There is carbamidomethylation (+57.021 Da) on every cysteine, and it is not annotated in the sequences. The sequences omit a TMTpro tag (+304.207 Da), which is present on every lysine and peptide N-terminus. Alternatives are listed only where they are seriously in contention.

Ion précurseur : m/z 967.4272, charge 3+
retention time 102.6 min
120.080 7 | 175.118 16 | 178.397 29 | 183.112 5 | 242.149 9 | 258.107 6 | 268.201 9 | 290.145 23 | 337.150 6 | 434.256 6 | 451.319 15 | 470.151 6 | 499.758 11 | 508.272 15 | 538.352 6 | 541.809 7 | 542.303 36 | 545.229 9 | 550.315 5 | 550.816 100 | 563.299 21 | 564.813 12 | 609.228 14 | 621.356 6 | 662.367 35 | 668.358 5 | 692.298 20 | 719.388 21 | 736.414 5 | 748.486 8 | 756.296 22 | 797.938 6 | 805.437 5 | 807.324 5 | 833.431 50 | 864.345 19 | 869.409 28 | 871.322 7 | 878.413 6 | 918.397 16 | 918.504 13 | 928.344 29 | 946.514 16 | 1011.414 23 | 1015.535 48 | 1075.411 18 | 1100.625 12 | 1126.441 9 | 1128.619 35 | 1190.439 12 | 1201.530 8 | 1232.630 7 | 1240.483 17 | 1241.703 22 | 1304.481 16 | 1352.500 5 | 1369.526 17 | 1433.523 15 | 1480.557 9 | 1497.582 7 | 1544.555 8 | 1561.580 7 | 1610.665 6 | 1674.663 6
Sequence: EEVGNIS[Phospho]ILQENDFGDFGM[Oxidation]DDR
Confidence: 99%
Mods: phosphorylation on S7 and oxidation on M19
Calculated monoisotopic mass: 2899.2544 Da
Backbone bonds with an ion: 18 of 21
Organism: Homo sapiens
Neutral mass: 2899.260 Da
Order not fixed by the main ion series: S7-I8, G18-D20
Interpreted peaks: immonium F = 120.080, y1 = 175.118, internal-LQ = 242.149, internal-QE = 258.107, y2 = 290.145, b1 = 434.256, y5-CH4SO = 545.229, b2 = 563.299, y5 = 609.228, b3 = 662.367, y6-CH4SO = 692.298, b4 = 719.388, y6 = 756.296, a5 = 805.437, y7-CH4SO = 807.324, b5 = 833.431, y8-CH4SO = 864.345, y7 = 871.322, y8 = 928.344, b6 = 946.514, y9-CH4SO = 1011.414, b7-H3PO4 = 1015.535, y9 = 1075.411, y10-CH4SO = 1126.441, b8-H3PO4 = 1128.619, y10 = 1190.439, y11-CH4SO = 1240.483, b9-H3PO4 = 1241.703, y11 = 1304.481, y12-CH4SO = 1369.526, y12 = 1433.523, y13-CH4SO = 1497.582, y13-NH3 = 1544.555, y13 = 1561.580, y14-CH4SO = 1610.665, y14 = 1674.663

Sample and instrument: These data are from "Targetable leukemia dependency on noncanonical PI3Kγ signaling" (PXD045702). The sample derives from Homo sapiens. Sample details: extract: phosphopeptide enrichment (Fe-NTA). Proteins were subjected to digestion with trypsin. Note that the data were acquired on Orbitrap Fusion Lumos with HCD fragmentation.